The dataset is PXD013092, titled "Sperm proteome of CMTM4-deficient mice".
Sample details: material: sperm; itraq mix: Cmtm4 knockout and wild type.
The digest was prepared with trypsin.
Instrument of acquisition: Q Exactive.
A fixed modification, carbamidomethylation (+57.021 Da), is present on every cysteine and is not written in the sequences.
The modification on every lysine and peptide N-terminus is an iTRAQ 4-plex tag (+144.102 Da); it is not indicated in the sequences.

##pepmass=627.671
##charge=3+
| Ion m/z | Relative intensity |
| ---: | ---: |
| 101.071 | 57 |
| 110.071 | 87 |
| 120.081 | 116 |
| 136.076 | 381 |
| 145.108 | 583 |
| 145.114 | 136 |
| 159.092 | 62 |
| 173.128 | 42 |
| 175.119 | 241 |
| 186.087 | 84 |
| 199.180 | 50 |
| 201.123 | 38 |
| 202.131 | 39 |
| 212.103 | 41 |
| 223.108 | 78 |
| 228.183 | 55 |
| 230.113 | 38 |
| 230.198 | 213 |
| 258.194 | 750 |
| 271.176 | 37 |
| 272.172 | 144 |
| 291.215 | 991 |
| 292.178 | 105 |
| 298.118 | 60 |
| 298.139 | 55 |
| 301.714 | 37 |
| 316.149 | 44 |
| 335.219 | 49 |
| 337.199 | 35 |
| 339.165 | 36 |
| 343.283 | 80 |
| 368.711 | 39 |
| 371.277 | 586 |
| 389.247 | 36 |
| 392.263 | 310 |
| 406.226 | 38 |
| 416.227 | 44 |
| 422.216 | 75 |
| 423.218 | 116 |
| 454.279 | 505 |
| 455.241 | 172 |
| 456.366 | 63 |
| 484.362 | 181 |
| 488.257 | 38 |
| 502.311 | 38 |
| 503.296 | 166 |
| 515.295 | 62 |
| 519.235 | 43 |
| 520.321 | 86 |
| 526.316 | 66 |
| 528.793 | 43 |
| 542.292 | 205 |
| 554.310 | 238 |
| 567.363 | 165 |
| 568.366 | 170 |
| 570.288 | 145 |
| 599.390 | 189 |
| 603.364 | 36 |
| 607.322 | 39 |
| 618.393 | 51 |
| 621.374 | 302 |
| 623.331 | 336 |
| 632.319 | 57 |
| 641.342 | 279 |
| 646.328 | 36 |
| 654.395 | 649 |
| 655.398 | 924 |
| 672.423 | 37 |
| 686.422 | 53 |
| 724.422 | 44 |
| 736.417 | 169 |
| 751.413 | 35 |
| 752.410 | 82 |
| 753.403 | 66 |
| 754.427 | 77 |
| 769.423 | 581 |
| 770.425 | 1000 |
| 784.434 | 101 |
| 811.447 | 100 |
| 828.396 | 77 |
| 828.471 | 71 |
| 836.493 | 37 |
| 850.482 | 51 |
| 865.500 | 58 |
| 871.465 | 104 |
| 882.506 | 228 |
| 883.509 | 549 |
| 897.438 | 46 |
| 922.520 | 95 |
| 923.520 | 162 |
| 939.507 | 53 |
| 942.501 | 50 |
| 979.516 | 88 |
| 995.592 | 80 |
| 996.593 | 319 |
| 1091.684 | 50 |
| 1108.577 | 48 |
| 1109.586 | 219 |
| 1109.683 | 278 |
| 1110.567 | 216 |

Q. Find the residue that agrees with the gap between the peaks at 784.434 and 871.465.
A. It works out to 87.031, which fits serine (S) (residue mass 87.032).

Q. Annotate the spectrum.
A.
101.071 immonium Q
120.081 immonium F
136.076 immonium Y
145.108 cleaved tag
291.215 y1
292.178 b1
392.263 y2
455.241 b2
502.311 y3-18
503.296 y3-17
520.321 y3
526.316 a3
554.310 b3
603.364 y4-18
621.374 y4
623.331 b4-18
641.342 b4
736.417 b5-18
754.427 b5
784.434 y5
811.447 b6
871.465 y6
939.507 b7
942.501 y7

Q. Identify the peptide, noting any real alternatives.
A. FYVSLGQASYTQTK
Match confidence: confident

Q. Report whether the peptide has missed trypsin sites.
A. Missed sites: 0.

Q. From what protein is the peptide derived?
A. Regulator of G-protein signaling 22 (Rgs22, G3UYX5), residues 192 to 205.

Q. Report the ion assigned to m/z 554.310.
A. m/z 554.310 is identified as b3, representing the first 3 residues (FYV), charge 1+.

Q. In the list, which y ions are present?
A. y1, y2, y3, y4, y5, y6 and y7.